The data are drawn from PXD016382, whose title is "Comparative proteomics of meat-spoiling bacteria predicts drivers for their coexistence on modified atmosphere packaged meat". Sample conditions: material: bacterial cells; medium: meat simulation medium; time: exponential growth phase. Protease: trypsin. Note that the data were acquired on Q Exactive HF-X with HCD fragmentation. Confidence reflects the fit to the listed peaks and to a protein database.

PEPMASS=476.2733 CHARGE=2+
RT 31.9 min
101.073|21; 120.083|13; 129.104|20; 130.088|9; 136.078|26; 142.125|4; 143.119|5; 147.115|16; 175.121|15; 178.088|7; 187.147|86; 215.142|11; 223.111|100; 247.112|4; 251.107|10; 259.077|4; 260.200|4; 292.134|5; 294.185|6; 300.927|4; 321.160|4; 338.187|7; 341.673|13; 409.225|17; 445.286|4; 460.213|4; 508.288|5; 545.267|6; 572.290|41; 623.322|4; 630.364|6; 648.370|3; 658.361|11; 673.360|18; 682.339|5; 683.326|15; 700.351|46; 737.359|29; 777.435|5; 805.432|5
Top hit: RASETLFK
Probability: 90%
PTMs: none; Chemical formula: C42H70N12O13; Monoisotopic mass: 950.5185 Da; Error: +14.2 ppm; Residues the ladder does not order: R1-L6
Marked peaks:
mz,ion
120.08,F immonium
129.10,y1-H2O
130.09,y1-NH3
147.12,y1
294.19,y2
630.36,a6
658.36,b6
777.44,a7
805.43,b7